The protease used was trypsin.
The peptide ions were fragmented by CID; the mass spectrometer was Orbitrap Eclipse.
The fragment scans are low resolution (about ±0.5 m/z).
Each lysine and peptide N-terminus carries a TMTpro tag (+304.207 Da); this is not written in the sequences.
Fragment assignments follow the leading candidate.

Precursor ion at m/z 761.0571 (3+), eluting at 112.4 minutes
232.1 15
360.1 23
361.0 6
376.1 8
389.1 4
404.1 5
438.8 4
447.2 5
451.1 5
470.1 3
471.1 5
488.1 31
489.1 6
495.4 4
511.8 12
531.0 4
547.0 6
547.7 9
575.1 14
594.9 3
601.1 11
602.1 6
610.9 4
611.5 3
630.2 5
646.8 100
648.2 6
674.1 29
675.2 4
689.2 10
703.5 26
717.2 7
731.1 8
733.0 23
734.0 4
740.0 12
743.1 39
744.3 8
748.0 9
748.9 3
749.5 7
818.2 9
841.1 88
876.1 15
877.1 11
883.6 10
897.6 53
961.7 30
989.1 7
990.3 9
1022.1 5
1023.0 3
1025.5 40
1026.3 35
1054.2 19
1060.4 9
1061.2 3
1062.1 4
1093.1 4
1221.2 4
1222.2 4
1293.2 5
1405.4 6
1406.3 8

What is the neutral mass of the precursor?
2280.149 Da, the result of (m/z minus 1.00728) times 3.

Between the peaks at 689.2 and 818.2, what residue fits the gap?
A gap of 129.0 fits glutamate (E), residue mass 129.0.

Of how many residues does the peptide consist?
18 residues.

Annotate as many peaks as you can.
{"646.8": "b10++", "841.1": "b13++", "897.6": "b14++", "1025.5": "b16++", "488.1": "y4+", "961.7": "b15++", "703.5": "b11++", "360.1": "y3+", "1054.2": "b17++", "232.1": "y2+", "876.1": "y7+", "511.8": "b7++", "601.1": "y5+", "689.2": "b4+", "1060.4": "y9+", "748.0": "y6+", "818.2": "b5+", "1406.3": "y12+", "731.1": "y6-NH3+", "376.1": "a1+", "489.1": "y4+ 13C", "361.0": "y3+ 13C", "1405.4": "b11+", "602.1": "y5+ 13C", "471.1": "y4-NH3+", "404.1": "b1+", "630.2": "y11++", "1221.2": "b9+", "1061.2": "y9+ 13C", "748.9": "y6+ 13C", "594.9": "y10++", "470.1": "y4-H2O+"}

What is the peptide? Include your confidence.
* VEGVEGM(+15.99)AQALQM(+15.99)IQQGR: 99%

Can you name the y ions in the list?
y2, y3, y4, y5, y6, y7, y9, y10, y11 and y12.

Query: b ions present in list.
b1, b4, b5, b7, b9, b10, b11, b13, b14, b15, b16 and b17.

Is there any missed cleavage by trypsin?
No, none.

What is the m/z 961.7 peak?
m/z 961.7 is assigned as b15++, that is, the first 15 residues (VEGVEGMAQALQMIQ), charge 2+.